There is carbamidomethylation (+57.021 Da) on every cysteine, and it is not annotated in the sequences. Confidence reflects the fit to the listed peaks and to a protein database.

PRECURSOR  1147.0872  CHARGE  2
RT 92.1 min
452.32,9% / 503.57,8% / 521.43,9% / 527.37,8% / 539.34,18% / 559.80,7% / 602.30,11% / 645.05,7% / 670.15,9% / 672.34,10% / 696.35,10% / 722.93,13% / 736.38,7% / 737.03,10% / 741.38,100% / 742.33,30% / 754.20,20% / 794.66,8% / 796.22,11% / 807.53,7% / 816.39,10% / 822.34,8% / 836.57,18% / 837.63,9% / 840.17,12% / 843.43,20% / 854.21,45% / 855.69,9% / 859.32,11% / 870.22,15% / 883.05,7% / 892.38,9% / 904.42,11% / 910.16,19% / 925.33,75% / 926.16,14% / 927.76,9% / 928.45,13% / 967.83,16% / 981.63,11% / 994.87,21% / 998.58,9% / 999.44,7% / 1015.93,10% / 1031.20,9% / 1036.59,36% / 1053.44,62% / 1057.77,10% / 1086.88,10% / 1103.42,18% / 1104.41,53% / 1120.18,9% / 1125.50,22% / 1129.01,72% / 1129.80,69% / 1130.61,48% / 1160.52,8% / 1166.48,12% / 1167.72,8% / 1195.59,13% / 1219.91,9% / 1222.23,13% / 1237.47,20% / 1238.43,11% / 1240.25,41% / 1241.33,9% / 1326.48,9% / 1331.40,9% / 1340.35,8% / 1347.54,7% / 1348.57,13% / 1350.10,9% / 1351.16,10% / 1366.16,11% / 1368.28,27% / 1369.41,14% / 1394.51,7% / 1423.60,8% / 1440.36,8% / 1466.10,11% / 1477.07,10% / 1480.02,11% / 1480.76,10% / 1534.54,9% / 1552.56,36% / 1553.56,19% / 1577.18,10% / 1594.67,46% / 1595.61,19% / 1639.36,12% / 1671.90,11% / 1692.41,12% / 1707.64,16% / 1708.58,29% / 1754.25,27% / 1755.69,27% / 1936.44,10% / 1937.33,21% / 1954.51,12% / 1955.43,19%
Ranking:
1. VEEEVINDQALQALSDSLGTR(+6.02) - 99%
Mods: a heavy SILAC label on R21
Precursor error: +2.5 ppm
Explained intensity: 38%
Backbone bonds with an ion: 12 of 20
Taxon: Mus musculus
Ion assignments:
ion	m/z
y7	741.38
y9	925.33
y10	1053.44
y15	1594.67
y8	854.21
b11	1240.25
b14	1552.56
y7 13C	742.33
y12	1237.47
b14 13C	1553.56
b8-H2O	910.16
y15 13C	1595.61
y5	539.34
y16	1707.64
y9 13C	926.16
b8	928.45
y13-NH3	1348.57
y11	1166.48
b7-NH3	796.22
y12 13C	1238.43
y14	1480.76
y4	452.32
b14-H2O	1534.54
b11 13C	1241.33
y10^2	527.37
a12	1340.35
y13-H2O	1347.54

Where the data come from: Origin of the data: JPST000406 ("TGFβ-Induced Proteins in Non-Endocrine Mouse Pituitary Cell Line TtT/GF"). Material from Mus musculus was analysed. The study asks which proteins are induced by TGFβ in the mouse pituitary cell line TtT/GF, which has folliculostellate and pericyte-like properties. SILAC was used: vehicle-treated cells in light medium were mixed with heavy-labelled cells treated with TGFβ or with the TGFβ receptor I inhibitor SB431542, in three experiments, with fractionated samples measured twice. Conditions of this sample: strain: TtT/GF; material: cultured cells; silac mix: vehicle (light) and SB431542 TGFβ receptor I inhibitor (heavy); fraction: fraction 1. Digestion protease: trypsin. Measurements were performed with LTQ Orbitrap as the instrument. Expect fragment mass errors of up to 0.5 m/z.